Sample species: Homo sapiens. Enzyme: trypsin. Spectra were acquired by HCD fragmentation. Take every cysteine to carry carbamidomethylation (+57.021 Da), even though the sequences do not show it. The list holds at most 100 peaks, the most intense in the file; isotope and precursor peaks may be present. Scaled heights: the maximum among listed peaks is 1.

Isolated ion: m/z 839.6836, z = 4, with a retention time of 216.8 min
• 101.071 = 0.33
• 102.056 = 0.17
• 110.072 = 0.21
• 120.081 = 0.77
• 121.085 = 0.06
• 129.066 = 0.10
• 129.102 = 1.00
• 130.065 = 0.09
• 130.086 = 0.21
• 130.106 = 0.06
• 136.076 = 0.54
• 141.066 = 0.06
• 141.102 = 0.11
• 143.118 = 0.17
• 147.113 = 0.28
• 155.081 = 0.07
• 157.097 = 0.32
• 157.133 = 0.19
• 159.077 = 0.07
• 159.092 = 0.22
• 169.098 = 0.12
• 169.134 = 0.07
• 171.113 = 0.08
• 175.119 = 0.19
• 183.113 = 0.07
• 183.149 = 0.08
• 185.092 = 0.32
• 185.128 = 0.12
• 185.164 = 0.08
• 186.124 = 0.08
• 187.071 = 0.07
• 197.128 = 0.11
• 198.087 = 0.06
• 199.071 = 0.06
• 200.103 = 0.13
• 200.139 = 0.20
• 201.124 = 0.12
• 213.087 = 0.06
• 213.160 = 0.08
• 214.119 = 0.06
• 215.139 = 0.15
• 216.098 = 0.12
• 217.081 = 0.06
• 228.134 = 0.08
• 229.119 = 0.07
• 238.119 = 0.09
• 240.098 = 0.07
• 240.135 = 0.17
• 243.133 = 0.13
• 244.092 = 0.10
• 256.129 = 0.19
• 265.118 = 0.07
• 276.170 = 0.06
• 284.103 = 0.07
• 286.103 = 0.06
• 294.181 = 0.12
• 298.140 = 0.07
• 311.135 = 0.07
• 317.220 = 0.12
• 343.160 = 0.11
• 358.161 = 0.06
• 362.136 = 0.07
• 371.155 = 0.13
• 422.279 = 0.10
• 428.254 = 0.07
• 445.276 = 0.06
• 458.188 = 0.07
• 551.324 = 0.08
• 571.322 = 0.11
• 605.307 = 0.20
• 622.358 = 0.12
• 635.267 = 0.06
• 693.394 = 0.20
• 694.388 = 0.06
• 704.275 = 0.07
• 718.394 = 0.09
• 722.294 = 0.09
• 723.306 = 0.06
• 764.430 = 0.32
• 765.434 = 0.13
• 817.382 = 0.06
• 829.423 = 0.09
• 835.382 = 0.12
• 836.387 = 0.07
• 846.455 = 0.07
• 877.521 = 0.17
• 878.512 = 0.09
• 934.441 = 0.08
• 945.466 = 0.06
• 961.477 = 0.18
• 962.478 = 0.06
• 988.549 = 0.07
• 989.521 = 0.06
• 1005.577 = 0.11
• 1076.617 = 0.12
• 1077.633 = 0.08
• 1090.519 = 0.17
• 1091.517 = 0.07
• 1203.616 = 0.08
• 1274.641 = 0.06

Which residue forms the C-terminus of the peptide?
Lysine, written K.

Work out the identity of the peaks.
mz,ion
147.11,y1
294.18,y2
422.28,y3
551.32,y4
622.36,y5
693.39,y6
764.43,y7
877.52,y8
1005.58,y9
1076.62,y10
185.09,b2
256.13,b3
343.16,b4
458.19,b5
722.29,b7
835.38,b8
934.44,b9
129.10,y1-H2O
130.09,y1-NH3
276.17,y2-H2O
988.55,y9-NH3
238.12,b3-H2O
817.38,b8-H2O
157.10,a2
228.13,a3
214.12,internal AAA
358.16,internal IED
371.16,internal PASD
635.27,internal PASDTY
101.07,immonium Q
102.06,immonium E
120.08,immonium F
136.08,immonium Y
121.09,immonium F iso1
130.11,y1-H2O iso1
765.43,y7 iso1
836.39,b8 iso1

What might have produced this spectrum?
SPASDTYIVFGEAKIEDLSQQAQLAAAEKFK
Est. probability: 0.99

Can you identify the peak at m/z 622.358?
Identity of m/z 622.358: y5 - the last 5 residues (AEKFK), charge 1+.

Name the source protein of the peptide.
Nascent polypeptide-associated complex subunit alpha (NACA, Q13765), residues 114 to 144.

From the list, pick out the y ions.
y1, y2, y3, y4, y5, y6, y7, y8, y9 and y10.